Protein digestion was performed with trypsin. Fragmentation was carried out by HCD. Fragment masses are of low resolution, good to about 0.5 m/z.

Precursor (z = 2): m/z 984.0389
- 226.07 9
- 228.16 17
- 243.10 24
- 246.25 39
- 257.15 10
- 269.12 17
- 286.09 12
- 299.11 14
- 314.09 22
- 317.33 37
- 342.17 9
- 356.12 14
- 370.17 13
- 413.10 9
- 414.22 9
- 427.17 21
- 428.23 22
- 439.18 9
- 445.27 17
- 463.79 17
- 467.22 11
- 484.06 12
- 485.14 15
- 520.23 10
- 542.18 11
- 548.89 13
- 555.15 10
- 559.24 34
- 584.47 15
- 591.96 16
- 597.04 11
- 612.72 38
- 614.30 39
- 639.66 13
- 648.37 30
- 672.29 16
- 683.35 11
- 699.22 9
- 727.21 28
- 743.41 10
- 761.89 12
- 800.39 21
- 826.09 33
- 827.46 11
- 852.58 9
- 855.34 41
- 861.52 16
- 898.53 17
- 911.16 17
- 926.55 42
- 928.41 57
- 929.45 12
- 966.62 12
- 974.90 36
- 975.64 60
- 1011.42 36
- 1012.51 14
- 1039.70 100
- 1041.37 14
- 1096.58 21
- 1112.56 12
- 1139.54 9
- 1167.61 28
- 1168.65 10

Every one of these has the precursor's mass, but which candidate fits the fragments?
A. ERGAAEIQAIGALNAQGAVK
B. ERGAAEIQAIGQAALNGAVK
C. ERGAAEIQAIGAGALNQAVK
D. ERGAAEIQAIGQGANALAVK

C = ERGAAEIQAIGAGALNQAVK. In terms of matched b and y ions, the counts are 22 for A, 23 for B, 29 for C and 21 for D.

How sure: 99%
Explained peaks: 228.16: y2-18, 246.25: y2, 269.12: b2-17, 286.09: b2, 299.11: y3-18, 317.33: y3, 414.22: b4, 427.17: y4-18, 428.23: y4-17, 445.27: y4, 467.22: b5-18, 485.14: b5, 559.24: y5, 614.30: b6, 672.29: y6, 727.21: b7, 743.41: y7, 800.39: y8, 826.09: b17^2+, 827.46: a8, 855.34: b8, 898.53: a9, 926.55: b9, 928.41: y10, 929.45: y10 isotope, 974.90: precursor-18^2+, 1039.70: b10, 1096.58: b11, 1112.56: y12, 1167.61: b12, 1168.65: b12 isotope